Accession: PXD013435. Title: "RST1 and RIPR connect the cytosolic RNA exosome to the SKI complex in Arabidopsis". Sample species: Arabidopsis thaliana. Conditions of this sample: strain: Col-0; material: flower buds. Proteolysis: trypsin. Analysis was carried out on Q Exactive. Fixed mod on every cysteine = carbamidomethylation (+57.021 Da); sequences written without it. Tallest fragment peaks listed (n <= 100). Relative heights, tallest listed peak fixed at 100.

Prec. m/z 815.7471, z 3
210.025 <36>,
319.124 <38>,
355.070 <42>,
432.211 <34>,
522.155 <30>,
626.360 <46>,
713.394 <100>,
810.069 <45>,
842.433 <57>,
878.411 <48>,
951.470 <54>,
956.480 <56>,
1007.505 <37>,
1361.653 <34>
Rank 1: SSGSIIKQTGEGTDKNESPTVGPR - probable
PTMs: none
Molecular formula: C100H169N31O40
Precursor error: +2.1 ppm
Matched intensity: 75%
Bonds covered: 7 of 23
From protein: WD-40 repeat-containing protein MSI4 (MSI4, O22607)
Measured neutral mass: 2444.219 Da
Residues the ladder does not order: S1-S4, I6-D14, P19-R24
Peak assignments:
319.124,b_4
432.211,b_5
626.360,y_6
713.394,y_7
810.069,p-NH3³⁺
842.433,y_8
878.411,y_17-NH3²⁺
956.480,y_9
1007.505,y_19²⁺
1361.653,b_14